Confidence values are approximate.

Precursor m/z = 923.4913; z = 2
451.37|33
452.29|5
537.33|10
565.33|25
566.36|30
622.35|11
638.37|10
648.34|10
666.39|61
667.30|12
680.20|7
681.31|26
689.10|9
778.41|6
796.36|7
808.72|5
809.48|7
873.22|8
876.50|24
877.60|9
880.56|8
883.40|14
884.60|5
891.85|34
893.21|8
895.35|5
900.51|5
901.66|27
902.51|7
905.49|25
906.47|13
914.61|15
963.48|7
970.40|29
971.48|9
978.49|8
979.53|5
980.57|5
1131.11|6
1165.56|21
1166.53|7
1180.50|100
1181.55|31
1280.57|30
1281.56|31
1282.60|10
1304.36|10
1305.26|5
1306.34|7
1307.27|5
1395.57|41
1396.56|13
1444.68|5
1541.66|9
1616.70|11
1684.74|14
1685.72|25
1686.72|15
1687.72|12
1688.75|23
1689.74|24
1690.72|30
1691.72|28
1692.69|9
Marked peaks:
- y1, 451.37
- y1 13C, 452.29
- a2, 537.33
- b2, 565.33
- y2, 566.36
- a3, 638.37
- b3-H2O, 648.34
- b3, 666.39
- b3 13C, 667.30
- y3, 681.31
- y4-H2O, 778.41
- y4, 796.36
- b5, 876.50
- b5 13C, 877.60
- y5, 883.40
- precursor-H2O^2+, 914.61
- b6, 963.48
- y6, 970.40
- y6 13C, 971.48
- b8, 1165.56
- b8 13C, 1166.53
- y8, 1180.50
- y8 13C, 1181.55
- b9, 1280.57
- y9, 1281.56
- y9 13C, 1282.60
- b10, 1395.57
- b10 13C, 1396.56
- y10, 1444.68
Candidate peptides:
* [+304.2071]-PYTPISSDDDK[+304.2071]: 99%
PTMs: a TMTpro tag on the N-terminus and a TMTpro tag on K11 | Chemical formula: C69[13C]14H130N14[15N]4O28 | Calculated monoisotopic mass: 1844.9653 Da | Precursor error: +1.5 ppm | Protein match: NADH-cytochrome b5 reductase 3 (CYB5R3, P00387) | Location: 93-103 | Protein's organism: Homo sapiens

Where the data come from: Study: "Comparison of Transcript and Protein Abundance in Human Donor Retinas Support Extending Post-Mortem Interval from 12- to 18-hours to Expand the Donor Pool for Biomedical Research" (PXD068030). The material is from Homo sapiens. Sample conditions: material: retina (macular punch inferior to fovea); mixed in multiplex: post-mortem interval 12 h and 18 h, 7 donors; fraction: high pH fraction 22% acetonitrile. The proteins underwent trypsin digestion. Precursors were fragmented using CID; instrument: Orbitrap Eclipse. Expect fragment mass errors of up to 0.5 m/z.